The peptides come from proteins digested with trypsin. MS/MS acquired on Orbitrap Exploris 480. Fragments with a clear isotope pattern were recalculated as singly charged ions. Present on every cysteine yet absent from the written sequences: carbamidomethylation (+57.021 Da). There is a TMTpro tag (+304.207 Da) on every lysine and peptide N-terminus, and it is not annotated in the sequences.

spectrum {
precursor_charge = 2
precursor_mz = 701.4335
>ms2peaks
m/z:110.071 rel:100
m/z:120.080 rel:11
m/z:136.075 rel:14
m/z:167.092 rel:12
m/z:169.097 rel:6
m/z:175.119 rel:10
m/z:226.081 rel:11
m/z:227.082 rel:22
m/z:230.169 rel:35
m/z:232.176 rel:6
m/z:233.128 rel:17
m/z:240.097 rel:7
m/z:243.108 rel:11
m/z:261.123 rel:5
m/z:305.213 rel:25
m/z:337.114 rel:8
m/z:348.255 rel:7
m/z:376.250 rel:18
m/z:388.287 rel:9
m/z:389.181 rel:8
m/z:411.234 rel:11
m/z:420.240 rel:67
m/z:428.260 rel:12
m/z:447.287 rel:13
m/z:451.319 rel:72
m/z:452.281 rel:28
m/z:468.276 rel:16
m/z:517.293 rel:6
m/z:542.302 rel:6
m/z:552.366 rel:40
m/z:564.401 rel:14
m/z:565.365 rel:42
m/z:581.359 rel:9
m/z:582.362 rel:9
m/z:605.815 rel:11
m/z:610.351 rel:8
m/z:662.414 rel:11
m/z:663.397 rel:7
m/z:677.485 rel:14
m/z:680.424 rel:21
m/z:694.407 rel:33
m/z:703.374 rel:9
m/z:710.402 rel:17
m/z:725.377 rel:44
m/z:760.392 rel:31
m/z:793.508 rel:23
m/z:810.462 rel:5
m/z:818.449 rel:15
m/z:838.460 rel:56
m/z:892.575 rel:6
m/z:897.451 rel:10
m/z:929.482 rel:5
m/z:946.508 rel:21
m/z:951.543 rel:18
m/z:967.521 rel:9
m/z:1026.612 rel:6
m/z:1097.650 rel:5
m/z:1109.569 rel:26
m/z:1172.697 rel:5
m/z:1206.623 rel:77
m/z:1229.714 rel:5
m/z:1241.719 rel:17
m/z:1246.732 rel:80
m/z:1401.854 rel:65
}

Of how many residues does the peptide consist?
The peptide is 7 residues long.

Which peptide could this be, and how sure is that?
AAYDLLK
Confidence: confident

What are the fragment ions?
136.075 immonium Y, 305.213 intact tag, 348.255 a1, 376.250 b1, 447.287 b2, 451.319 y1, 564.401 y2, 610.351 b3, 677.485 y3, 725.377 b4, 810.462 a5, 838.460 b5, 951.543 b6, 1026.612 y6, 1401.854 precursor

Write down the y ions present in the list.
y1, y2, y3 and y6.